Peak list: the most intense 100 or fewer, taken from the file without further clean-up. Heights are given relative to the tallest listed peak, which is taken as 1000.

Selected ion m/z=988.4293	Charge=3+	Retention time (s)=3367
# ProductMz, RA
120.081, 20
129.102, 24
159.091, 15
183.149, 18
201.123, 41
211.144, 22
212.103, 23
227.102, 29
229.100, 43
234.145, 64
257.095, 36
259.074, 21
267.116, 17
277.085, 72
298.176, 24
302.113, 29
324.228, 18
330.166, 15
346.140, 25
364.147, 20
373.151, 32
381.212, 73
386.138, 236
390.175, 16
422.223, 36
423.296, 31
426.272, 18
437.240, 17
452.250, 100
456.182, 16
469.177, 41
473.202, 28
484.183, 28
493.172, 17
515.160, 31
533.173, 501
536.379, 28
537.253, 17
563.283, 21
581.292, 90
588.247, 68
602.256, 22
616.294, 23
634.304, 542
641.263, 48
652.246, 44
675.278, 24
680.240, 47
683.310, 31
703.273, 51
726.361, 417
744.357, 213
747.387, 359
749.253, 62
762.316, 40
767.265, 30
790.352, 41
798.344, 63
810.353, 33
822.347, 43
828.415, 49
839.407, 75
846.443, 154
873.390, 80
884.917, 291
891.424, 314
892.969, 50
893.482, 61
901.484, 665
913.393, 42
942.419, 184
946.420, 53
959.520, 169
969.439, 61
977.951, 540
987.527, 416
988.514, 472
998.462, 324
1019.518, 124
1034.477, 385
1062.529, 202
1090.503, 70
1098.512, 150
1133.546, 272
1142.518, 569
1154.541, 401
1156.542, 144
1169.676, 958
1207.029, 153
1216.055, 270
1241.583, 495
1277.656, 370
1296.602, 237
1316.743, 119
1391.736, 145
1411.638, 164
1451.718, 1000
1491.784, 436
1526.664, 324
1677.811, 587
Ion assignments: y2 at 234.145; y3 at 381.212; y4 at 452.250; y5 at 581.292; y6 at 744.357; y7 at 891.424; y8 at 1019.518; y9 at 1133.546; y11 at 1411.638; y12 at 1526.664; y14^2 at 884.917; y15^2 at 942.419; y16^2 at 977.951; y17^2 at 1034.477; y19^2 at 1142.518; y20^2 at 1216.055; b2 at 257.095; b3 at 386.138; b4 at 533.173; b5 at 680.240; b6 at 767.265; y1-H2O at 129.102; y5-H2O at 563.283; y16-NH3^2 at 969.439; y18-NH3^2 at 1090.503; b4-CH4SO at 469.177; b4-H2O at 515.160; b6-CH4SO at 703.273; b6-H2O at 749.253; a2 at 229.100; a5 at 652.246; internal-SEI at 330.166; internal-FSE-H2O at 346.140; internal-FSE at 364.147; immonium F at 120.081
Best match: C[Pyro-carbamidomethyl]LEM[Oxidation]FSEIADNKDDYNKFYEAFSK
Assignment confidence: 0.75
Measured neutral mass: 2962.266 Da

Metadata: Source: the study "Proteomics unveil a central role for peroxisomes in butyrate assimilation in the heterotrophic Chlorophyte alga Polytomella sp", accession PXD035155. The material is from Polytomella sp. SAG 198.80. Recorded for this sample: strain: SAG 198.80; material: cells; medium: HAP medium with acetate (1 gC/L); time: exponential growth phase. Digestion: trypsin. Instrument = Q Exactive HF.